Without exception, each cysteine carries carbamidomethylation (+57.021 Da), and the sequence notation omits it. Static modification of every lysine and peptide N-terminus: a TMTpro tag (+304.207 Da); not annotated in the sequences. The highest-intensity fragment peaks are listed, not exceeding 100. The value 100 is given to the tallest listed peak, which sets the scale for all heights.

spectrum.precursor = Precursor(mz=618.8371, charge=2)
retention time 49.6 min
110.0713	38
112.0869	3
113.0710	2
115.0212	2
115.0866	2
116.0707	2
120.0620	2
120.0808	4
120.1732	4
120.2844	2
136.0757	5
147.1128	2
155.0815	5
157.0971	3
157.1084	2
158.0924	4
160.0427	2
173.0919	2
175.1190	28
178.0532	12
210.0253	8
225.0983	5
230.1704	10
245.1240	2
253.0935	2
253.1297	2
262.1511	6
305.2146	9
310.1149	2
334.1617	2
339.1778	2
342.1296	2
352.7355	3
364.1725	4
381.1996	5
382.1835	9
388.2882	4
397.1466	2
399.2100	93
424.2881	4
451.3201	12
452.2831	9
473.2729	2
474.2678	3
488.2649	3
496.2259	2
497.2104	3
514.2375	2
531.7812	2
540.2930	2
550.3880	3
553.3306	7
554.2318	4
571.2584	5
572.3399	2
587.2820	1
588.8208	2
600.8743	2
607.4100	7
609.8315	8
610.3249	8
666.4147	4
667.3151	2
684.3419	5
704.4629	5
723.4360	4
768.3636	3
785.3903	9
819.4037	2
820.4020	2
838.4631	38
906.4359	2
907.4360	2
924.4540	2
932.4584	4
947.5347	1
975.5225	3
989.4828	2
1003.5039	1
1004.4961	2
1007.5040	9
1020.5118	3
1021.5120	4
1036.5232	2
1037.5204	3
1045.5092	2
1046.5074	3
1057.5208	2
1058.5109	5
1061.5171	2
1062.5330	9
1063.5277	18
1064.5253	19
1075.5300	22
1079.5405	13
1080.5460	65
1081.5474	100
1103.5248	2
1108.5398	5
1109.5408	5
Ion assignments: 175.12 (y1 +R), 262.15 (y2 +S), 399.21 (y3 +H), 514.24 (y4 +D), 571.26 (y5 +G), 684.34 (y6 +I), 785.39 (y7 +T), 452.28 (b1 +F), 553.33 (b2 +T), 666.41 (b3 +I), 723.44 (b4 +G), 838.46 (b5 +D), 975.52 (b6 +H), 488.26 (b6^2), 531.78 (b7^2 +S), 157.11 (y1-18), 158.09 (y1-17), 245.12 (y2-17), 381.20 (y3-18), 382.18 (y3-17), 496.23 (y4-18), 497.21 (y4-17), 554.23 (y5-17), 667.32 (y6-17), 334.16 (y6-17^2), 768.36 (y7-17), 424.29 (a1), 609.83 (p-18^2), 610.32 (p-17^2), 225.10 (internal-HS), 253.09 (internal-DH), 310.11 (internal-GDH), 397.15 (internal-GDHS), 110.07 (imm H), 112.09 (imm R-17), 120.08 (imm F), 305.21 (whole tag)
Sequence: FTIGDHSR
Confidence: secure, 99%
Alternative assignments: n/a
PTMs: only the fixed ones; Calculated mass: 1235.6583 Da; Error: +1.1 ppm; Protein's organism: Mus musculus; Observed mass: 1235.660 Da; Residues whose order the peaks leave open: none

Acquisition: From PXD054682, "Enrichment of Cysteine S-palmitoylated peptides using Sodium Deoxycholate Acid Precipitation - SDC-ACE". The study covers Acyrthosiphon pisum and Mus musculus. Sample details: material: tissue membrane protein fraction (pooled TMT mix of six tissues); tmt channels: kidney, heart, brain, liver, brown adipose tissue, white adipose tissue (2 replicates each), tissue mixture; extract: SDC-ACE enriched de-palmitoylated peptides; method: TMTpro labelling, high pH RP fractionation, Orbitrap Exploris 480, HCD; fraction: high pH fraction 04. Proteolysis: trypsin. These are HCD spectra.